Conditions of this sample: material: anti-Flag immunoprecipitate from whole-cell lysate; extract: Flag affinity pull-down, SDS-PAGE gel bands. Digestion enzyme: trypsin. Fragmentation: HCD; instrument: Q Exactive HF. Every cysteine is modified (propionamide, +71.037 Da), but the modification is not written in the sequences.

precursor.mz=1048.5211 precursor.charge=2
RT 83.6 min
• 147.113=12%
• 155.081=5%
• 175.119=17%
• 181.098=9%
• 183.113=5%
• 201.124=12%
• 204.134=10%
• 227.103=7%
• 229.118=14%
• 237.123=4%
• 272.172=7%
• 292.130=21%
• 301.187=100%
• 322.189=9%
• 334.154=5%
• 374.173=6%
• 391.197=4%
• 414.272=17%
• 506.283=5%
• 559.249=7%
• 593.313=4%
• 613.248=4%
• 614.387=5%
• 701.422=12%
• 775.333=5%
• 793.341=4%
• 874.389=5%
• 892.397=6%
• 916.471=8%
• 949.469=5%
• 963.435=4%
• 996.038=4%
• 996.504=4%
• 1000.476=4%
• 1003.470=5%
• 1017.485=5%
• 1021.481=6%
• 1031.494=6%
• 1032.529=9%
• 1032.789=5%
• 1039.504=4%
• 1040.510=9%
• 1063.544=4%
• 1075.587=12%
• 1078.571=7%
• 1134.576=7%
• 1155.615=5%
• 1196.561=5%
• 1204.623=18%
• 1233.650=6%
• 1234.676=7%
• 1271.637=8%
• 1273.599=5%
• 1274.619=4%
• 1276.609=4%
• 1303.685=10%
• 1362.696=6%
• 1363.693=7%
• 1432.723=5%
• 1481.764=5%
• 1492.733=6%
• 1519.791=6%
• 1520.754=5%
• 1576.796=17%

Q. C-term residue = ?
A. K = lysine.

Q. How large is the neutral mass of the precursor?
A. Mass (neutral) 2095.028 Da, computed as (m/z − 1.00728) × 2.

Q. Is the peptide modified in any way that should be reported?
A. No modifications to list.

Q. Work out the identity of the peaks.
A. 147.113: y1 +K, 204.134: y2 +G, 301.187: y3 +P, 414.272: y4 +L, 614.387: y6 +SL, 701.422: y7 +S, 1075.587: y10 +CTV, 1204.623: y11 +E, 1303.685: y12 +V, 1432.723: y13 +E, 1519.791: y14 +S, 1576.796: y15 +G, 229.118: b2 +EV, 793.341: b7, 892.397: b8 +V, 374.173: b3-18, 559.249: b5-18, 775.333: b7-18, 874.389: b8-18, 201.124: a2, 1039.504: prec-18^2, 155.081: int. PG, 292.130: int. YQ, 391.197: int. VYQ

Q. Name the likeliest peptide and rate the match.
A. EVYQGSEVECTVSSLLPGK, 99%

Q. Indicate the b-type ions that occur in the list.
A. b2, b7 and b8.

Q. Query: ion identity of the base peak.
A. The m/z 301.187 peak is y3, meaning the last 3 residues (PGK), charge 1+.